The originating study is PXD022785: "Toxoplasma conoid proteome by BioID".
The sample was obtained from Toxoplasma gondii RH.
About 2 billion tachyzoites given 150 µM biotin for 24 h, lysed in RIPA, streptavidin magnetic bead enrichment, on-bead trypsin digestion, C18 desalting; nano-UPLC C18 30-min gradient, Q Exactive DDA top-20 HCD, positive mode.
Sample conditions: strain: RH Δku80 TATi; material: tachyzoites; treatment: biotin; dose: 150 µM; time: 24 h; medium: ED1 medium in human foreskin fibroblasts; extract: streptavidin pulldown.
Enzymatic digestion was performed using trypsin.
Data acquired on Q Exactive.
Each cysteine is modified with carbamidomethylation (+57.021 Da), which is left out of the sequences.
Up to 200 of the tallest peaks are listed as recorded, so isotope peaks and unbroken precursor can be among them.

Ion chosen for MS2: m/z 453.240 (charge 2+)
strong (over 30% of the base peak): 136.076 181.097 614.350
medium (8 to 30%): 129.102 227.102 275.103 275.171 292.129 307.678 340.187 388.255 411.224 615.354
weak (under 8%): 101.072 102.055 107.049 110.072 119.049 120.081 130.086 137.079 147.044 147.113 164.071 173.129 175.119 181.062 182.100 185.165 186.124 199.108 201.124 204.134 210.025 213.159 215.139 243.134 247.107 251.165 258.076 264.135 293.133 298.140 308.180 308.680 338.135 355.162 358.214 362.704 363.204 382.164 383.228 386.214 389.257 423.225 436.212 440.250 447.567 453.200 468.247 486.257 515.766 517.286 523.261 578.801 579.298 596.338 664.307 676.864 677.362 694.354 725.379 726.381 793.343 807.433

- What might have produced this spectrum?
  1. YQPELAGK - 0.99

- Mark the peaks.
  101.072	immonium Q
102.055	immonium E
129.102	y1-H2O
130.086	y1-NH3
136.076	immonium Y
137.079	immonium Y+i
147.113	y1
186.124	y2-H2O
199.108	int. PE-CO
204.134	y2
215.139	int. EL-CO
227.102	int. PE
243.134	int. EL
264.135	a2
275.103	b2-NH3
275.171	y3
292.129	b2
293.133	b2+i
307.678	y6²⁺
308.180	y6²⁺+i
308.680	y6²⁺+2i
340.187	int. PEL
355.162	int. QPE
362.704	y7-H2O²⁺
363.204	y7-H2O²⁺+i
388.255	y4
389.257	y4+i
411.224	int. PELA
468.247	int. QPEL
596.338	y6-H2O
614.350	y6
615.354	y6+i
725.379	y7-NH3
726.381	y7-NH3+i

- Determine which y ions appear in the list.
  y1, y2, y3, y4 and y6.